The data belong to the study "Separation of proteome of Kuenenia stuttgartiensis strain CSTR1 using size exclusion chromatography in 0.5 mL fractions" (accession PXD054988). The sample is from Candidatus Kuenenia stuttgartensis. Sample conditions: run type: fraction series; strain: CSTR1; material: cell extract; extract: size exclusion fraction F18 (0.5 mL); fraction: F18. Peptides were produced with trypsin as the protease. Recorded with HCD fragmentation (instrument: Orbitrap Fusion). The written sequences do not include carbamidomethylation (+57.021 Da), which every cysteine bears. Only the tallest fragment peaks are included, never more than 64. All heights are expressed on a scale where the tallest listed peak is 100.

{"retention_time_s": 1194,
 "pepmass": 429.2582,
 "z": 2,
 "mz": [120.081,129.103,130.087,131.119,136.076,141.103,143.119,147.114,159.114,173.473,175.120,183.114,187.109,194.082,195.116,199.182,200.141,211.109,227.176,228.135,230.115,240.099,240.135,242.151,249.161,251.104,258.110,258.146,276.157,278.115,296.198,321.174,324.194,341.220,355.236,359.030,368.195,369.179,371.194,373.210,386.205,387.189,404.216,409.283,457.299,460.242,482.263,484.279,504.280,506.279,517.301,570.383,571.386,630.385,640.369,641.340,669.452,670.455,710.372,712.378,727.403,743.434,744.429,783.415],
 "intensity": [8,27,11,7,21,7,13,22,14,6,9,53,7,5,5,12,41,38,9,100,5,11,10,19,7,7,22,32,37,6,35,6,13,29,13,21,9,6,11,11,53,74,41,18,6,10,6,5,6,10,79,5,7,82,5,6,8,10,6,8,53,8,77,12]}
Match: LNLLQEK
Match probability: 0.99
Molecular formula: C38H68N10O12 | Intensity explained: 69% | Bond coverage: 6 of 6 | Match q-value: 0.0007 | From protein: Phosphoenolpyruvate carboxylase (ppcA, Q1PXR4) | Observed mass: 856.502 Da
Marked peaks:
  147.11 y1 +K
  276.16 y2 +E
  404.22 y3 +Q
  517.30 y4 +L
  630.39 y5 +L
  744.43 y6 +N
  228.14 b2 +LN
  341.22 b3 +L
  129.10 y1-H2O
  130.09 y1-NH3
  258.15 y2-H2O
  386.21 y3-H2O
  387.19 y3-NH3
  727.40 y6-NH3
  211.11 b2-NH3
  324.19 b3-NH3
  200.14 a2
  199.18 internal LL-CO
  227.18 internal LL
  230.12 internal QE-CO
  240.10 internal QE-H2O
  242.15 internal LQ
  258.11 internal QE
  355.24 internal LLQ
  371.19 internal LQE
  484.28 internal LLQE